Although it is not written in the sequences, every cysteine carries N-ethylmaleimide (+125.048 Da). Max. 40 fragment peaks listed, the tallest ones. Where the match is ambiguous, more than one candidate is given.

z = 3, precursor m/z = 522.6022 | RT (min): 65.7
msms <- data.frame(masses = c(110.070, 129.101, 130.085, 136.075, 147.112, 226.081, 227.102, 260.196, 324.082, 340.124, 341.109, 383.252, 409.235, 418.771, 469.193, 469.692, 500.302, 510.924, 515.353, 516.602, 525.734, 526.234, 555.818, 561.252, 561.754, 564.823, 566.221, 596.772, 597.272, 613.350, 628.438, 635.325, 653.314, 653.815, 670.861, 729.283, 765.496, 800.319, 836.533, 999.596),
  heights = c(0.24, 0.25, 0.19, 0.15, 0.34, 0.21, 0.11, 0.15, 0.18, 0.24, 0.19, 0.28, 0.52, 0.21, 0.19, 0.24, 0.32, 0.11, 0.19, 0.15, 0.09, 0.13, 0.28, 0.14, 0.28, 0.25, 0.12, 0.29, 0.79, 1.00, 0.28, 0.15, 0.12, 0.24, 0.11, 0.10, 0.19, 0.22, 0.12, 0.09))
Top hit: (pyro)-QNDPEYAHLAALLK, confident, 99%
PTMs: cyclisation to pyroglutamate on the N-terminus
Chemical formula: C71H108N18O22
Theoretical neutral mass: 1564.7886 Da
Share of listed intensity explained: 63%
Bond coverage: 10 of 13
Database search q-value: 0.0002
Measured neutral mass: 1564.785 Da
Order taken from the database: Q1-N2, A10-L12
Peak identities:
| m/z | ion |
|---|---|
| 110.070 | imm(H) |
| 129.101 | y1-H2O |
| 130.085 | y1-NH3 |
| 136.075 | imm(Y) |
| 147.112 | y1 |
| 226.081 | b2 |
| 227.102 | PE internal |
| 260.196 | y2 |
| 324.082 | b3-NH3 |
| 341.109 | b3 |
| 383.252 | y7^2+ |
| 409.235 | y11^3+ |
| 418.771 | y8^2+ |
| 500.302 | y9^2+ |
| 515.353 | y5 |
| 516.602 | parent-H2O^3+ |
| 555.818 | y10-H2O^2+ |
| 564.823 | y10^2+ |
| 613.350 | y11^2+ |
| 628.438 | y6 |
| 670.861 | y12^2+ |
| 765.496 | y7 |
| 836.533 | y8 |
| 999.596 | y9 |

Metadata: The study covers Yarrowia lipolytica and Rhodotorula toruloides. Enzyme used for proteolysis: trypsin. Fragmentation used: HCD.